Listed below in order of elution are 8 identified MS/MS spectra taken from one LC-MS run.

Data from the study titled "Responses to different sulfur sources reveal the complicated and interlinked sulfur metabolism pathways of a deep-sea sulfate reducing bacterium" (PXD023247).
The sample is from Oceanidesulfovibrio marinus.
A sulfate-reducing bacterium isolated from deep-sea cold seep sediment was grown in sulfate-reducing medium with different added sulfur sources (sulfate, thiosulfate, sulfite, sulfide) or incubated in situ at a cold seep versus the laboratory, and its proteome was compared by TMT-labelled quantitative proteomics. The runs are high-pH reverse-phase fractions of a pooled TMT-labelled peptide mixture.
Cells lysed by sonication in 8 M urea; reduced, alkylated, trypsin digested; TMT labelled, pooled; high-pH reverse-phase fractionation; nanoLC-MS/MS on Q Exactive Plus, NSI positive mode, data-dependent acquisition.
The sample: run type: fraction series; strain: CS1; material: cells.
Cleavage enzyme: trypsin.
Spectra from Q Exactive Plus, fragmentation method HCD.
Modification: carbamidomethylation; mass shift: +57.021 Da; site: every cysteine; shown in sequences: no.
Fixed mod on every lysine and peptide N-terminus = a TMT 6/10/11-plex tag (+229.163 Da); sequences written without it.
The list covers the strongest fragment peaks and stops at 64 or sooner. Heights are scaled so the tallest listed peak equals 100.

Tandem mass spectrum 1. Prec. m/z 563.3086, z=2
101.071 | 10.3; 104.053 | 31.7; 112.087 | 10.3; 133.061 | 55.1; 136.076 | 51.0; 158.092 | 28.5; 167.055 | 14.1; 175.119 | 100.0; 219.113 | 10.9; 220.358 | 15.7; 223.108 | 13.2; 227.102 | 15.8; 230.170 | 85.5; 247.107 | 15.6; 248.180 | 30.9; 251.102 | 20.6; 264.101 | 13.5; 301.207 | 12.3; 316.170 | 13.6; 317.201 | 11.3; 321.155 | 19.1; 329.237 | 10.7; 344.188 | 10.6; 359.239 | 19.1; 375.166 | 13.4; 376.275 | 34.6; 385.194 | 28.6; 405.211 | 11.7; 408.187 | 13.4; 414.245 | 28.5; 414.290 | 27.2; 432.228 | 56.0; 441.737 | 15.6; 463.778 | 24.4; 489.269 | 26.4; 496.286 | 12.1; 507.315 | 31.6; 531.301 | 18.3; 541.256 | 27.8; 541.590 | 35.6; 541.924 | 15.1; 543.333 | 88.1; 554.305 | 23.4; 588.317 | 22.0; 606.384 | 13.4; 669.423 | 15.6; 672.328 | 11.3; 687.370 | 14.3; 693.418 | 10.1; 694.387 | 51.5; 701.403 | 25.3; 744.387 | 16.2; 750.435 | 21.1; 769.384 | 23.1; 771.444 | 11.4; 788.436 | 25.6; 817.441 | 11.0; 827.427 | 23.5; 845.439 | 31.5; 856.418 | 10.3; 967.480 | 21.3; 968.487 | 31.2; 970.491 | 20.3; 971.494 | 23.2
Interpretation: SDVGLSYR
Est. probability: 99%
Could also be: nothing close
Theoretical neutral mass: 1124.6029 Da; Explained intensity: 35%; Measured neutral mass: 1124.603 Da
Peak labels: [(175.119, "y(1)"), (694.387, "y(6)"), (405.211, "y(7)++"), (317.201, "b(1)"), (432.228, "b(2)"), (531.301, "b(3)"), (588.317, "b(4)"), (701.403, "b(5)"), (788.436, "b(6)"), (158.092, "y(1)-NH3"), (321.155, "y(2)-NH3"), (408.187, "y(3)-NH3"), (554.305, "prec-H2O++"), (112.087, "imm. R-NH3"), (136.076, "imm. Y"), (230.170, "tag ion")]

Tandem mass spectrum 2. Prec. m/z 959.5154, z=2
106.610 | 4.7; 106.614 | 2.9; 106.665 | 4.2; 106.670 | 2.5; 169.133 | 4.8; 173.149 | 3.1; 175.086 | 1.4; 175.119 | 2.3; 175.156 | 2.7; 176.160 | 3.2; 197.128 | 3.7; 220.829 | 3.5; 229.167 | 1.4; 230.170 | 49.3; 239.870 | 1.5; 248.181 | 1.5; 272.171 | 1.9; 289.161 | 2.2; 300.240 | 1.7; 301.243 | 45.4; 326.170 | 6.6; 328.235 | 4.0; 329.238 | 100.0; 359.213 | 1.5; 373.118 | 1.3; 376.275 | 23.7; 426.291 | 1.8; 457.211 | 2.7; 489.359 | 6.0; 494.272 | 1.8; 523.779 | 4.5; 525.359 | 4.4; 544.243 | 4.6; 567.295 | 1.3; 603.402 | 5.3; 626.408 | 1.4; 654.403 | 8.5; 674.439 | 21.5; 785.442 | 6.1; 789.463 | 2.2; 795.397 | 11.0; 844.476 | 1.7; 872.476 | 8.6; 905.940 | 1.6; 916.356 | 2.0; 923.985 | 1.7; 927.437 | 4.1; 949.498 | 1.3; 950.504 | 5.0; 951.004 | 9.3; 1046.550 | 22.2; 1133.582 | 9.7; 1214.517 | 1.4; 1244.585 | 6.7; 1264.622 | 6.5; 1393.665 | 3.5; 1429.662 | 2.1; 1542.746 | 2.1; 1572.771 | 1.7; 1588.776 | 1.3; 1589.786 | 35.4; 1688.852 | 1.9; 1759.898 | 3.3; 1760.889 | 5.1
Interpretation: VPVEMSPCDANIK
Est. probability: 99%
Could also be: nothing close
Theoretical neutral mass: 1917.0106 Da; Explained intensity: 86%; Measured neutral mass: 1917.016 Da
Peak labels: [(376.275, "y(1)"), (489.359, "y(2)"), (603.402, "y(3)"), (674.439, "y(4)"), (789.463, "y(5)"), (949.498, "y(6)"), (1046.550, "y(7)"), (523.779, "y(7)++"), (1133.582, "y(8)"), (567.295, "y(8)++"), (1264.622, "y(9)"), (1393.665, "y(10)"), (1589.786, "y(12)"), (795.397, "y(12)++"), (329.238, "b(1)"), (426.291, "b(2)"), (525.359, "b(3)"), (654.403, "b(4)"), (785.442, "b(5)"), (872.476, "b(6)"), (1244.585, "b(9)"), (1429.662, "b(11)"), (1542.746, "b(12)"), (1572.771, "y(12)-NH3"), (301.243, "a(1)"), (626.408, "a(4)"), (844.476, "a(6)"), (950.504, "prec-H2O++"), (951.004, "prec-NH3++"), (169.133, "int. PV-CO"), (197.128, "int. PV"), (326.170, "int. PVE"), (373.118, "int. PCD"), (457.211, "int. PVEM"), (544.243, "int. PVEMS"), (230.170, "tag ion")]

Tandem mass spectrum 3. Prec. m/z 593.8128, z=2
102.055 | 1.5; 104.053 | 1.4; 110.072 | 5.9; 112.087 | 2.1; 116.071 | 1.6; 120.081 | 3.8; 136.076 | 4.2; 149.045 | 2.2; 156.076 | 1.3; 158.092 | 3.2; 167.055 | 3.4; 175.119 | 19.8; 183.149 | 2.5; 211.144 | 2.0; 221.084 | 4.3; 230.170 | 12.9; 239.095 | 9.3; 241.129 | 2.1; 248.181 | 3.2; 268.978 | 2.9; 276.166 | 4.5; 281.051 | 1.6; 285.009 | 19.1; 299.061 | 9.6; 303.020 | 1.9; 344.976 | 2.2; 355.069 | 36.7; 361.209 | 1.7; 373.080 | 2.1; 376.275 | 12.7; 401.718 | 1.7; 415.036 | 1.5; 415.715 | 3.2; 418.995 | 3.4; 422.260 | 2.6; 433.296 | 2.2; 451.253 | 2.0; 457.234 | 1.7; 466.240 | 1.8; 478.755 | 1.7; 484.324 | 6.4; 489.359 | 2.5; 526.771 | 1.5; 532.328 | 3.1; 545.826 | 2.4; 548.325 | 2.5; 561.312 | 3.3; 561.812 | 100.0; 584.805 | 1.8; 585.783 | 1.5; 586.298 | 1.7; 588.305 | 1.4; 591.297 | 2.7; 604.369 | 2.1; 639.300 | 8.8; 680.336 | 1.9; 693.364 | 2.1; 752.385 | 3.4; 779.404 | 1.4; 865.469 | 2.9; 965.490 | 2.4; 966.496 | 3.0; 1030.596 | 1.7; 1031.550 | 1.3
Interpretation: MYDLLM[Oxidation]R
Est. probability: 90%
Could also be: nothing close
Theoretical neutral mass: 1185.6089 Da; Explained intensity: 47%; Measured neutral mass: 1185.611 Da
Peak labels: [(175.119, "y(1)"), (548.325, "y(4)"), (361.209, "b(1)"), (639.300, "b(3)"), (752.385, "b(4)"), (865.469, "b(5)"), (158.092, "y(1)-NH3"), (484.324, "y(4)-CH4SO"), (561.812, "prec-CH4SO++"), (584.805, "prec-H2O++"), (104.053, "imm. M"), (112.087, "imm. R-NH3"), (136.076, "imm. Y"), (230.170, "tag ion")]

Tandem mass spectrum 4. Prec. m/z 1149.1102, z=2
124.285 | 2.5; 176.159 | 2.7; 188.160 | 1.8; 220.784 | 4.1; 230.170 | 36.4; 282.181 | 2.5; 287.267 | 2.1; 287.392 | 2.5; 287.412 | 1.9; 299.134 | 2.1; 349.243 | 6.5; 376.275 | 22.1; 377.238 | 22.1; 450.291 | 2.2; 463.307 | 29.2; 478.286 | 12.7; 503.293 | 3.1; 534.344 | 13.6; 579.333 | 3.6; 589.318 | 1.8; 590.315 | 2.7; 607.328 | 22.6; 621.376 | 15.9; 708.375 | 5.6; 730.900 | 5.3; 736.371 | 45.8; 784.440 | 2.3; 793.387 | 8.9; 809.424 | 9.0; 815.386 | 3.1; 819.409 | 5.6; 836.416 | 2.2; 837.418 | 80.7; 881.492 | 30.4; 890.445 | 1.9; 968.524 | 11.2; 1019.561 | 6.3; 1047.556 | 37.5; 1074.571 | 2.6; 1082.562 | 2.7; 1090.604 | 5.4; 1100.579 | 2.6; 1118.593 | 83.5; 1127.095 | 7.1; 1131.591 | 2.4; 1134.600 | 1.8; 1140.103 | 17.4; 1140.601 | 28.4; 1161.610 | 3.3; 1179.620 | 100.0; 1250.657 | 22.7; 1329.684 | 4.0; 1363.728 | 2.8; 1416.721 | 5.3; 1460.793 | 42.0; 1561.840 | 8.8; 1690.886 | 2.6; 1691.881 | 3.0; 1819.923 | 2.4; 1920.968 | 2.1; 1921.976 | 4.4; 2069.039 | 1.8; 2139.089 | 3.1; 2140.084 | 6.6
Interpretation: FTEETPLAPNSPYSASK
Est. probability: 99%
Could also be: nothing close
Theoretical neutral mass: 2296.1993 Da; Explained intensity: 93%; Measured neutral mass: 2296.206 Da
Peak labels: [(376.275, "y(1)"), (463.307, "y(2)"), (534.344, "y(3)"), (621.376, "y(4)"), (784.440, "y(5)"), (881.492, "y(6)"), (968.524, "y(7)"), (1082.562, "y(8)"), (1179.620, "y(9)"), (590.315, "y(9)++"), (1250.657, "y(10)"), (1363.728, "y(11)"), (1460.793, "y(12)"), (730.900, "y(12)++"), (1561.840, "y(13)"), (1690.886, "y(14)"), (1819.923, "y(15)"), (1920.968, "y(16)"), (377.238, "b(1)"), (478.286, "b(2)"), (607.328, "b(3)"), (736.371, "b(4)"), (837.418, "b(5)"), (1047.556, "b(7)"), (1118.593, "b(8)"), (1329.684, "b(10)"), (1416.721, "b(11)"), (1161.610, "y(9)-H2O"), (589.318, "b(3)-H2O"), (819.409, "b(5)-H2O"), (1100.579, "b(8)-H2O"), (349.243, "a(1)"), (450.291, "a(2)"), (579.333, "a(3)"), (708.375, "a(4)"), (809.424, "a(5)"), (1019.561, "a(7)"), (1090.604, "a(8)"), (1140.103, "prec-H2O++"), (1140.601, "prec-NH3++"), (282.181, "int. PLA"), (299.134, "int. PNS"), (230.170, "tag ion"), (1691.881, "y(14) isotope"), (1921.976, "y(16) isotope")]

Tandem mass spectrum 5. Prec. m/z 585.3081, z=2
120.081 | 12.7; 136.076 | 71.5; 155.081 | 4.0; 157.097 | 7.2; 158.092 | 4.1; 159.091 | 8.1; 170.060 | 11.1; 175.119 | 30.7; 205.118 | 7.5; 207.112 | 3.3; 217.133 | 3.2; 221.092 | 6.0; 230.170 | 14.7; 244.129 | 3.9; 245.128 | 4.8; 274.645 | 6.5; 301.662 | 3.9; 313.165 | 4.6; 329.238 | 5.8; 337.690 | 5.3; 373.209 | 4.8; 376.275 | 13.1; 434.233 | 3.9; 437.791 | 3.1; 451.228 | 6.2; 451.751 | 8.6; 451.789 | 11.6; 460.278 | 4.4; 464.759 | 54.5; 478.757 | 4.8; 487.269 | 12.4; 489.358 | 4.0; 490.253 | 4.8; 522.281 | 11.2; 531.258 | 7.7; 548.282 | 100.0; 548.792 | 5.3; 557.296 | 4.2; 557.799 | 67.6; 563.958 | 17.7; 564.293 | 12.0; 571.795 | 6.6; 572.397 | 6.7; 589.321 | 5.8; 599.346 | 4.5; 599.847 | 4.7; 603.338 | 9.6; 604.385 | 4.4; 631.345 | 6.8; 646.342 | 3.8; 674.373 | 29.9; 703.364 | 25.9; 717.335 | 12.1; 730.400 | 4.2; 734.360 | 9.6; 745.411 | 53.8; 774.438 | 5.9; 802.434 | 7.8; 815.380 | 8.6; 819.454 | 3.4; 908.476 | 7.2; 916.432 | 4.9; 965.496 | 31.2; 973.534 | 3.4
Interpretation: EMLAAYGVS
Est. probability: 99%
Could also be: nothing close
Theoretical neutral mass: 1168.6001 Da; Explained intensity: 28%; Measured neutral mass: 1168.602 Da
Peak labels: [(205.118, "y(2)"), (490.253, "b(2)"), (603.338, "b(3)"), (674.373, "b(4)"), (745.411, "b(5)"), (908.476, "b(6)"), (965.496, "b(7)"), (244.129, "y(3)-H2O"), (136.076, "imm. Y"), (230.170, "tag ion")]

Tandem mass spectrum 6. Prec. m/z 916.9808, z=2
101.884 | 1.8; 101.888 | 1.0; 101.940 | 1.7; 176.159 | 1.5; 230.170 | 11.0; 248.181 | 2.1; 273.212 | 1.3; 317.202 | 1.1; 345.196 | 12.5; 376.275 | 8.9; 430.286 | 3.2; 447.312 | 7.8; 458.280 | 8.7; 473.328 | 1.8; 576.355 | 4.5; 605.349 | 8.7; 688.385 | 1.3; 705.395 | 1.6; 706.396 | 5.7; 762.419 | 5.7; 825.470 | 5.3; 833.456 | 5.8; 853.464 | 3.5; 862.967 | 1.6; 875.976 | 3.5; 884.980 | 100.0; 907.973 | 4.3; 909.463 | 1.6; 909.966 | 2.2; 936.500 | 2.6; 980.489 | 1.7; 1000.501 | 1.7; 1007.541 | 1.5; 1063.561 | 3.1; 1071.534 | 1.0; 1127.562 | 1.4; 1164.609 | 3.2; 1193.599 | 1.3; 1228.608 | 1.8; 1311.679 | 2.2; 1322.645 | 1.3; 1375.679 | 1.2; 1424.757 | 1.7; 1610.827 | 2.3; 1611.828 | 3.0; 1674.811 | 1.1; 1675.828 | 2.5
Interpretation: DLFTFM[Oxidation]AGEEAK
Est. probability: 99%
Could also be: nothing close
Theoretical neutral mass: 1831.9432 Da; Explained intensity: 89%; Measured neutral mass: 1831.947 Da
Peak labels: [(376.275, "y(1)"), (447.312, "y(2)"), (576.355, "y(3)"), (705.395, "y(4)"), (762.419, "y(5)"), (833.456, "y(6)"), (980.489, "y(7)"), (1127.562, "y(8)"), (1228.608, "y(9)"), (1375.679, "y(10)"), (345.196, "b(1)"), (458.280, "b(2)"), (605.349, "b(3)"), (706.396, "b(4)"), (853.464, "b(5)"), (1000.501, "b(6)"), (1071.534, "b(7)"), (1063.561, "y(8)-CH4SO"), (1164.609, "y(9)-CH4SO"), (1311.679, "y(10)-CH4SO"), (1424.757, "y(11)-CH4SO"), (688.385, "b(4)-H2O"), (936.500, "b(6)-CH4SO"), (1007.541, "b(7)-CH4SO"), (1193.599, "b(9)-CH4SO"), (1322.645, "b(10)-CH4SO"), (317.202, "a(1)"), (430.286, "a(2)"), (825.470, "a(5)"), (884.980, "prec-CH4SO++"), (907.973, "prec-H2O++"), (230.170, "tag ion")]

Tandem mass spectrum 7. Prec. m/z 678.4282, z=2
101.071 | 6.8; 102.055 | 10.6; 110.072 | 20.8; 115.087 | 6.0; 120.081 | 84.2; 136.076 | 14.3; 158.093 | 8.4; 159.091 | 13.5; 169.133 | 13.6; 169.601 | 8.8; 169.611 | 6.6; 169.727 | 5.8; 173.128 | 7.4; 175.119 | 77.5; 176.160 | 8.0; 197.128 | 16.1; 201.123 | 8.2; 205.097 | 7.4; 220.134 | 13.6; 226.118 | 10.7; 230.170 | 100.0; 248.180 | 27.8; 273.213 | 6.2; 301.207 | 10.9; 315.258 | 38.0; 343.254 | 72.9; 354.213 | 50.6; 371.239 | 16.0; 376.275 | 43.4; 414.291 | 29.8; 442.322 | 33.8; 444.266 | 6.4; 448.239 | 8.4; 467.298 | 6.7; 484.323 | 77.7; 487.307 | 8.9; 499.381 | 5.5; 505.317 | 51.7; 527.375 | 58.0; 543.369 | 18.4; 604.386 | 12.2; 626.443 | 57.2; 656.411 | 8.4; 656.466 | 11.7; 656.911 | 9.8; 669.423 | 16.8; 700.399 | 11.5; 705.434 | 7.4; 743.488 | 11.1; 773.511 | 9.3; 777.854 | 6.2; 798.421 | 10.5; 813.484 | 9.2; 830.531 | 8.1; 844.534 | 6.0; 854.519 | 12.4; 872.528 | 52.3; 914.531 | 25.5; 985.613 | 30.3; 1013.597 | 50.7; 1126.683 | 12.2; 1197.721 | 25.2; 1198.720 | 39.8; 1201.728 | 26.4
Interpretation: IVTLSELPVR
Est. probability: 99%
Could also be: nothing close
Theoretical neutral mass: 1354.8387 Da; Explained intensity: 52%; Measured neutral mass: 1354.842 Da
Peak labels: [(175.119, "y(1)"), (371.239, "y(3)"), (484.323, "y(4)"), (700.399, "y(6)"), (813.484, "y(7)"), (914.531, "y(8)"), (1013.597, "y(9)"), (343.254, "b(1)"), (442.322, "b(2)"), (543.369, "b(3)"), (743.488, "b(5)"), (872.528, "b(6)"), (985.613, "b(7)"), (158.093, "y(1)-NH3"), (354.213, "y(3)-NH3"), (467.298, "y(4)-NH3"), (854.519, "b(6)-H2O"), (315.258, "a(1)"), (844.534, "a(6)"), (669.423, "prec-H2O++"), (169.133, "int. PV-CO"), (173.128, "int. VT-CO"), (197.128, "int. PV"), (201.123, "int. VT"), (102.055, "imm. E"), (230.170, "tag ion")]

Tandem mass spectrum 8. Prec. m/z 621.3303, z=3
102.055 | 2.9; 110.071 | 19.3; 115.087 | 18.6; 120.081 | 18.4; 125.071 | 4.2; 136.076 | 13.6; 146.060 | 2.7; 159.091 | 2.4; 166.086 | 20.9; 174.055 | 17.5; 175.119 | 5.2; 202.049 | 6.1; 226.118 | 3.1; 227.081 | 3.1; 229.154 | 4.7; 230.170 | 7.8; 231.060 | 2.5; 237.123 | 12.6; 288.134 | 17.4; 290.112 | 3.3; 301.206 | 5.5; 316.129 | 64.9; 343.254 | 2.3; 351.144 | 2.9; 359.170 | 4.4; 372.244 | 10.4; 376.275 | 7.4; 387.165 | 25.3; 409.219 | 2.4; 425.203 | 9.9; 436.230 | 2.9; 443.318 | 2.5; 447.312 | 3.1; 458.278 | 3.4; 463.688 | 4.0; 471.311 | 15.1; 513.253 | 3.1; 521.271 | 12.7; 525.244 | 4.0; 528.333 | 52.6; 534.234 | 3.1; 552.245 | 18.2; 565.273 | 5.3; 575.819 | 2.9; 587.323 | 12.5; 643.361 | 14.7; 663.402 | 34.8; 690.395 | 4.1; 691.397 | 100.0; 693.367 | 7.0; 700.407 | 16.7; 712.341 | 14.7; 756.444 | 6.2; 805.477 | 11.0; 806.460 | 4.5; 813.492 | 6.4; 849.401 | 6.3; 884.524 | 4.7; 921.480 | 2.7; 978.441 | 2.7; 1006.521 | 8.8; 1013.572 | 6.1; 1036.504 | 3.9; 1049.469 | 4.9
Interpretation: LDEIIAEHFENFR
Est. probability: 99%
Could also be: nothing close
Theoretical neutral mass: 1860.9573 Da; Explained intensity: 22%; Measured neutral mass: 1860.969 Da
Peak labels: [(175.119, "y(1)"), (436.230, "y(3)"), (565.273, "y(4)"), (712.341, "y(5)"), (849.401, "y(6)"), (425.203, "y(6)++"), (978.441, "y(7)"), (1049.469, "y(8)"), (525.244, "y(8)++"), (343.254, "b(1)"), (458.278, "b(2)"), (587.323, "b(3)"), (700.407, "b(4)"), (813.492, "b(5)"), (884.524, "b(6)"), (1013.572, "b(7)"), (575.819, "b(8)++"), (102.055, "imm. E"), (110.071, "imm. H"), (120.081, "imm. F"), (230.170, "tag ion")]